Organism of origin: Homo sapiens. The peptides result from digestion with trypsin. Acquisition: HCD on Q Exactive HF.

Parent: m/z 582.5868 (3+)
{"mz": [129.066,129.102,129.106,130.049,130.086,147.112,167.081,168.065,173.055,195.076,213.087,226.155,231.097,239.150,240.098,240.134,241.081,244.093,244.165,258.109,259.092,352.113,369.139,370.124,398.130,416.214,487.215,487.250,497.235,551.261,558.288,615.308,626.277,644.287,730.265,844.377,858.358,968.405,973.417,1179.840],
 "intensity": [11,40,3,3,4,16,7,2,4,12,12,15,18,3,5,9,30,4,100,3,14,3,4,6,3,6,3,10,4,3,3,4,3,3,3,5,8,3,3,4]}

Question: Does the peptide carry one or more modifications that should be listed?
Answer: No modifications to list.

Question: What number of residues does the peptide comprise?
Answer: A total of 17 residues.

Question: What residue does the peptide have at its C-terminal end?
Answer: Lysine (K).

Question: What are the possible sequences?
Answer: {"EEEEQKEGGDGAAGDPK": "99%"}

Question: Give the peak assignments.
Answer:
| m/z | ion |
|---|---|
| 129.066 | internal GA |
| 129.102 | y1-H2O+ |
| 130.086 | y1-NH3+ |
| 147.112 | y1+ |
| 173.055 | internal GD |
| 213.087 | internal DP |
| 226.155 | y2-H2O+ |
| 231.097 | a2+ |
| 240.098 | internal EQ-H2O |
| 241.081 | b2-H2O+ |
| 244.093 | internal EGG |
| 244.165 | y2+ |
| 258.109 | internal EQ |
| 259.092 | b2+ |
| 370.124 | b3-H2O+ |
| 416.214 | y4+ |
| 487.215 | y11++ |
| 487.250 | y5+ |
| 551.261 | y12++ |
| 558.288 | y6+ |
| 615.308 | y7+ |
| 844.377 | y10+ |
| 973.417 | y11+ |

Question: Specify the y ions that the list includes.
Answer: y1, y2, y4, y5, y6, y7, y10, y11 and y12.

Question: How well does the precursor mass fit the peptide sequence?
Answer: We calculate m/z 582.5869, so the error is -0.1 ppm.